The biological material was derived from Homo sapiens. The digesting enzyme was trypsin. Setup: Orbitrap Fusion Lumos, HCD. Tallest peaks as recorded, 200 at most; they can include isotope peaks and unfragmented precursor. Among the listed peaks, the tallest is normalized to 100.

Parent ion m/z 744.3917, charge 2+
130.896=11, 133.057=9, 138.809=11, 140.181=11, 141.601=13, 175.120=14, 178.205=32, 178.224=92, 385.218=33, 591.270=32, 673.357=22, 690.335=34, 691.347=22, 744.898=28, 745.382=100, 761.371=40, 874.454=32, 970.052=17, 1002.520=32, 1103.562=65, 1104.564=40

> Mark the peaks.
ion	m/z
y1+	175.120
y4+	591.270
y5+	690.335
y6+	761.371
y7+	874.454
y8+	1002.520
y9+	1103.562
y10++	673.357
b3+	385.218
y9+ M+1	1104.564

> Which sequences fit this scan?
AAK(+114.04)TQLAVC(+57.02)QQR (high)

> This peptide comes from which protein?
Peptidyl-prolyl cis-trans isomerase FKBP4 (FKBP4, Q02790), residues 388 to 399.

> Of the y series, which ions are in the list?
y1, y4, y5, y6, y7, y8, y9 and y10.